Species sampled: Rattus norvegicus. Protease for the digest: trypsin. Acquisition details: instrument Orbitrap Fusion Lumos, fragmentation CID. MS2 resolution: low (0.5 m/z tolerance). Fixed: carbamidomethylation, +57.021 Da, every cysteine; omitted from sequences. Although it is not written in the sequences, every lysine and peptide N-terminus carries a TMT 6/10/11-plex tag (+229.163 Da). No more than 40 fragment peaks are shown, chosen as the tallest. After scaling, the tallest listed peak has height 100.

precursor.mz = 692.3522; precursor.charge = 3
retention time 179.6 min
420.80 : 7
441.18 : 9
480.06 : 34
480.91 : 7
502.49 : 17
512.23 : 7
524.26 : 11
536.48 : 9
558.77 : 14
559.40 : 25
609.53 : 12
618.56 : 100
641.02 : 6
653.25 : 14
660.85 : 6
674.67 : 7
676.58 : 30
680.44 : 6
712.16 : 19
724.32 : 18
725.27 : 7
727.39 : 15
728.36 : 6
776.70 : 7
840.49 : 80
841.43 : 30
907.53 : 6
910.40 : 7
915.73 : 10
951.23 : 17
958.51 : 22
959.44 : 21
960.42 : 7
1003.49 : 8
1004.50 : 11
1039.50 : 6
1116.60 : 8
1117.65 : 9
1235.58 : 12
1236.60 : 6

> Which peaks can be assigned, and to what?
y4: 524.26
y5 +E: 653.25
y6 +A: 724.32
y8 +DA: 910.40
y9 +E: 1039.50
y11 +PV: 1235.58
y11(2+): 618.56
b3 +TID: 559.40
b5 +PA: 727.39
b6 +L: 840.49
b6(2+): 420.80
b10(2+): 641.02
b11(2+) +A: 676.58
b12(2+) +A: 712.16
b13(2+) +E: 776.70
b15(2+) +DY: 915.73
b16(2+) +A: 951.23
y6 iso1: 725.27
b5 iso1: 728.36
b6 iso1: 841.43
y11 iso1: 1236.60

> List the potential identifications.
TIDPALPVEDAAEDYAR
Estimated probability: 99%
Competing matches: none

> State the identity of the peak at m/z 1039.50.
Assignment for m/z 1039.50: y9, i.e. the last 9 residues (EDAAEDYAR), charge 1+.

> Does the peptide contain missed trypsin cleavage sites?
None.